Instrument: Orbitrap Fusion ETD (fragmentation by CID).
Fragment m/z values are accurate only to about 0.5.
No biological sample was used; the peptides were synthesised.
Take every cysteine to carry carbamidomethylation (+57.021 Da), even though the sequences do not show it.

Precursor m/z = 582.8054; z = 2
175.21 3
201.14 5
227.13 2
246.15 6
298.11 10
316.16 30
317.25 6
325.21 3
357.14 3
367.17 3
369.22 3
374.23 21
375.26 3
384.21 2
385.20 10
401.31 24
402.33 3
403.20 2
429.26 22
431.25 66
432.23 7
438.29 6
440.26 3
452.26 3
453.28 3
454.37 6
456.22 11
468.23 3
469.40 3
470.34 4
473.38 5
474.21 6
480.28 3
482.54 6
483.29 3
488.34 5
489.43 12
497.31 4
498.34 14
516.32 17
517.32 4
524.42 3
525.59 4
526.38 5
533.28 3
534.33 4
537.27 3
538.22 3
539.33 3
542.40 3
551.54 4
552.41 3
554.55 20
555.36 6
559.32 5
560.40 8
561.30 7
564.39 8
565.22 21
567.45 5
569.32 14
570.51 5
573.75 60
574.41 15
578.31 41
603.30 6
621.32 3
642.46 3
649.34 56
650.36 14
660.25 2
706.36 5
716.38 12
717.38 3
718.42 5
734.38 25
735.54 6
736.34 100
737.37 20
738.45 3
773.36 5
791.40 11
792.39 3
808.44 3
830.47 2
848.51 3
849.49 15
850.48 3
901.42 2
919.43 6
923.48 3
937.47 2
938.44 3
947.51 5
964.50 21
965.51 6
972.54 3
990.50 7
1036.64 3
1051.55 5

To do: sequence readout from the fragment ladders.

The precursor ion at m/z 582.8054 carries charge 2+, so its neutral mass is 1163.596 Da.

The y ions, taken from the C-terminus, build up from water plus a proton (19.018):
y1 175.21: +156.19 = R
y2 246.15: +70.94 = A
y3 317.25: +71.10 = A
y4 374.23: +56.98 = G
y5 431.25: +57.02 = G
y6 578.31: +147.06 = F
y7 649.34: +71.03 = A
y8 736.34: +87.00 = S
y9 849.49: +113.15 = L/I
y10 964.50: +115.01 = D
y11 1051.55: +87.05 = S
From the final y ion to the full peptide (MH+): 113.05 = L/I

b-ion series, N-terminus onward, starting at 1.007 (a proton):
b2 201.14: +200.13 = possibly A + E, or L/I + S, or T + V (order not shown)
b3 316.16: +115.02 = D
b4 429.26: +113.10 = L/I
b5 516.32: +87.06 = S
b7 734.38: +218.06 = possibly A + F, or A + M(+15.99), or M + S (order not shown)
b8 791.40: +57.02 = G
b9 848.51: +57.11 = G
b10 919.43: +70.92 = A
b11 990.50: +71.07 = A
Step from the last b ion to MH+ less water: 156.09 = R

We match the spectrum to LSDLSAFGGAAR, calculated mass 1163.593 Da. The mass differences alone cannot distinguish L from I.

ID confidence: almost certain, 99%
Fragment annotation: y1 (175.21), y2 (246.15), y3 (317.25), y4 (374.23), y5 (431.25), y6 (578.31), y7 (649.34), y8 (736.34), y9 (849.49), y10 (964.50), y11 (1051.55), b2 (201.14), b3 (316.16), b4 (429.26), b5 (516.32), b7 (734.38), b8 (791.40), b9 (848.51), b10 (919.43), b11 (990.50), y8-H2O (718.42), y10-NH3 (947.51), b3-H2O (298.11), b5-H2O (498.34), b6-H2O (569.32), b7-H2O (716.38), b8-H2O (773.36), b9-H2O (830.47), b10-H2O (901.42), b11-H2O (972.54), a4 (401.31), a5 (488.34), precursor-H2O 2+ (573.75), y4 isotope (375.26), y5 isotope (432.23), b5 isotope (517.32), b6-H2O isotope (570.51), y7 isotope (650.36), b7-H2O isotope (717.38), b7 isotope (735.54), y8 isotope (737.37), b8 isotope (792.39), y9 isotope (850.48), y10 isotope (965.51)